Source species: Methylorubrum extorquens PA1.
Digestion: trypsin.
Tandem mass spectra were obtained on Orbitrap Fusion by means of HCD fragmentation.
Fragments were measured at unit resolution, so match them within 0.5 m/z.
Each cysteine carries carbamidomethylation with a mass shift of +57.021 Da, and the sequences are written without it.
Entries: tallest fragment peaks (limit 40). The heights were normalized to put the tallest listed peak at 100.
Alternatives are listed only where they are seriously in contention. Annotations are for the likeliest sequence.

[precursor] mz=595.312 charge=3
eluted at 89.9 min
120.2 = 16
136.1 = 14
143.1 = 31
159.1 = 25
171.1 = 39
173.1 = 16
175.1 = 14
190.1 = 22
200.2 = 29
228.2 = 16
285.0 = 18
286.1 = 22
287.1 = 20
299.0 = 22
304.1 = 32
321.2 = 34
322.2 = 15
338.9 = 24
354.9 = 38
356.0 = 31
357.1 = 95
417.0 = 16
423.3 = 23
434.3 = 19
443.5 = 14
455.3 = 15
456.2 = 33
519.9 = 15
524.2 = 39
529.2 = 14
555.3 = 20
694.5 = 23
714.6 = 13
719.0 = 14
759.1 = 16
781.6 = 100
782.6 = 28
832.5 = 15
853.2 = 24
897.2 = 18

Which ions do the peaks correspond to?
175.1 -> y(1) +R, 322.2 -> y(2) +F, 423.3 -> y(3) +T, 524.2 -> y(4) +T, 694.5 -> y(6) +VA, 781.6 -> y(7) +S, 171.1 -> b(2) +VA, 456.2 -> b(5) +VDA, 555.3 -> b(6) +V, 304.1 -> y(2)-H2O, 143.1 -> a(2), 120.2 -> imm. F, 782.6 -> y(7) isotope

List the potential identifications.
{"VAVDAVFDSVSVATTFR": "confident"}